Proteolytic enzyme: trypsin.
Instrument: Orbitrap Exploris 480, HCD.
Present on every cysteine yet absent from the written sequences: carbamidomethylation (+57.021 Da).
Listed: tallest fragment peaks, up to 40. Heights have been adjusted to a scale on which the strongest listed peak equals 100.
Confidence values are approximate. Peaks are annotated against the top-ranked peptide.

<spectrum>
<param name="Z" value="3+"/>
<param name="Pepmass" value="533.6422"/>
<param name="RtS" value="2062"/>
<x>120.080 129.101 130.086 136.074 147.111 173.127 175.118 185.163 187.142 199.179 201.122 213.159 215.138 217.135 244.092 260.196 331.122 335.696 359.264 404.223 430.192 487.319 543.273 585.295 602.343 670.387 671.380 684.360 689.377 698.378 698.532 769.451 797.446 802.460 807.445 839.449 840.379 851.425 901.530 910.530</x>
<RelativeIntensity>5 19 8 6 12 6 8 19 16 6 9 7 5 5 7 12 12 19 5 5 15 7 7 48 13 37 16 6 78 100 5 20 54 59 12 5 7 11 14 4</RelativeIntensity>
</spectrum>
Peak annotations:
698.38 → b(6)
689.38 → y(6)
802.46 → y(7)
797.45 → b(7)
585.30 → b(5)
670.39 → a(6)
769.45 → a(7)
129.10 → y(1)-H2O
185.16 → internal IV-CO
430.19 → internal SDQV
901.53 → y(8)
602.34 → y(5)
331.12 → internal SDQ
147.11 → y(1)
260.20 → y(2)
201.12 → internal LS
130.09 → y(1)-NH3
244.09 → internal DQ
487.32 → y(4)
213.16 → internal IV
173.13 → internal LS-CO
359.26 → y(3)
910.53 → b(8)
Possible sequences: {"IREEGIVLSDQVLK": "firm, 99%"}
Modifications: none
Theoretical neutral mass: 1597.9039 Da
Precursor error: +0.5 ppm
Intensity explained: 80%
Backbone bonds with an ion: 9 of 13
Residues the ladder does not order: I1-G5